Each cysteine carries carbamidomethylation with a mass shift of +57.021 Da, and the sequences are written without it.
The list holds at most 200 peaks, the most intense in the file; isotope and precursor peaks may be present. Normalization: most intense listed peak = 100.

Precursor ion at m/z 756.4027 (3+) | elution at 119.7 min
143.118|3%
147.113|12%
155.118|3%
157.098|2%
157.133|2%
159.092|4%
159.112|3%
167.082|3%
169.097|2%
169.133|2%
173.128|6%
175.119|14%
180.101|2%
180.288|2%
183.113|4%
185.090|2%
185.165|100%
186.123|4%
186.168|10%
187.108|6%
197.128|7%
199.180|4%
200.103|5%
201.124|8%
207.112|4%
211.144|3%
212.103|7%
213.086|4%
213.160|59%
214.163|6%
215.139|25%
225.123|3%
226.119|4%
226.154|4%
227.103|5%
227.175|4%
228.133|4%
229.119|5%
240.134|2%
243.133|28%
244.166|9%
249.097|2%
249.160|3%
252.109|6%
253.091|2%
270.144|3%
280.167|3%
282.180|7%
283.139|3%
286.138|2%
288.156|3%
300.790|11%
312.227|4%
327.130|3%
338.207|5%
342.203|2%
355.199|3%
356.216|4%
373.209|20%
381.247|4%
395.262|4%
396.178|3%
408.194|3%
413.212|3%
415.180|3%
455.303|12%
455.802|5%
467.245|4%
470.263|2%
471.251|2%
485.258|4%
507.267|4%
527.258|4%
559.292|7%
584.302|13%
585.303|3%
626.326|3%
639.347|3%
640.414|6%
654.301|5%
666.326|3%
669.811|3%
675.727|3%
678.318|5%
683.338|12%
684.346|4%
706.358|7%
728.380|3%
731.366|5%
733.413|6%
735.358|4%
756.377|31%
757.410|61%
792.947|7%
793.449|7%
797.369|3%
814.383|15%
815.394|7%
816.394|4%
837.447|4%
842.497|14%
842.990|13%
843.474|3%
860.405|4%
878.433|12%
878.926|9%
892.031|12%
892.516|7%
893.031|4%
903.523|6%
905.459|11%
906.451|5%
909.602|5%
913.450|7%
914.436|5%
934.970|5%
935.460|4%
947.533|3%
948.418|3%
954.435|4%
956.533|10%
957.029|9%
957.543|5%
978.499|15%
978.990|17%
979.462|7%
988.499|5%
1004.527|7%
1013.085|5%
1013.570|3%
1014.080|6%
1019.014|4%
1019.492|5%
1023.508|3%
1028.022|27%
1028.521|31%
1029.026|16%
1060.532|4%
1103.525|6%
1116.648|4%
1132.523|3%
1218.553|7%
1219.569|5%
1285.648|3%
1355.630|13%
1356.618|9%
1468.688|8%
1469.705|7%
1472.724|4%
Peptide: VIVSLSSILHDDKEFPNPEK
Certainty: 99%
Monoisotopic mass: 2266.1845 Da
Error: +0.8 ppm
Matched intensity: 40%
Bonds covered: 14 of 19
Source protein: Cytochrome P450 2C11 (Cyp2c11, P08683)
Residues: 387-406
Explained peaks: 147.113 [y1+], 173.128 [int. SL-CO], 183.113 [int. SL-H2O], 185.165 [a2+], 186.168 [a2+ M+1], 187.108 [y3++], 199.180 [int. IL-CO], 201.124 [int. SL], 212.103 [int. PN], 213.160 [b2+], 214.163 [b2+ M+1], 227.103 [int. PE], 227.175 [int. IL], 253.091 [int. HD], 270.144 [int. SLS-H2O], 288.156 [int. SLS], 312.227 [b3+], 355.199 [y3-H2O+], 373.209 [y3+], 381.247 [b4-H2O+], 584.302 [y5+], 585.303 [y5+ M+1], 669.811 [y11-NH3++], 678.318 [y11++], 731.366 [y6+], 860.405 [y7+], 878.433 [y15++], 934.970 [y16++], 978.499 [y17++], 988.499 [y8+], 1019.014 [y18-H2O++], 1019.492 [y18-NH3++], 1028.022 [y18++], 1028.521 [y18++ M+1], 1029.026 [y18++ M+2], 1103.525 [y9+], 1218.553 [y10+], 1355.630 [y11+], 1468.688 [y12+]

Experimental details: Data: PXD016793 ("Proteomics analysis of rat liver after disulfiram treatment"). The biological source of the sample is Rattus norvegicus. Experimental condition: strain: Sprague-Dawley; material: liver; treatment: none (standard diet alone); dose: 0 mg/kg body weight; medium: standard diet; time: 12 weeks. Protease: trypsin. Mass spectrometer Q Exactive, fragmentation HCD.